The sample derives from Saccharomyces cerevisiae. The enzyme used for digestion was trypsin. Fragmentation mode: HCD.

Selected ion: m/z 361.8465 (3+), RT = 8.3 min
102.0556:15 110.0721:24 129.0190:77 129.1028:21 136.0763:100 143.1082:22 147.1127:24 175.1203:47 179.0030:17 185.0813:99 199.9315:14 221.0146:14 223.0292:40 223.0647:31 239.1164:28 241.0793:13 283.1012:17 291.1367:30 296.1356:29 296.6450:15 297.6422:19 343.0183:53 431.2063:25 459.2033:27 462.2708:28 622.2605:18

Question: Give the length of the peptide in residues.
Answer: 9 residues long.

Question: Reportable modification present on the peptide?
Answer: No, none to report.

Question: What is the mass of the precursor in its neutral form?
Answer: Result 1082.518 Da; calc: (m/z − 1.00728) × 3.

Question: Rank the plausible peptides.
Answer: THGYYVSTR, 98%

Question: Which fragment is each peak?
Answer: 136.0763 [Imm-Y], 175.1203 [y1+], 296.1356 [b3+], 462.2708 [y4+], 239.1164 [b2+], 459.2033 [b4+], 431.2063 [a4+], 110.0721 [Imm-H], 622.2605 [b5+]

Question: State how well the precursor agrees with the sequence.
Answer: Theory gives m/z 361.8454; the error is then +2.9 ppm.

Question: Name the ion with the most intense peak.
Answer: m/z 136.0763 represents Imm-Y, namely the immonium ion of tyrosine.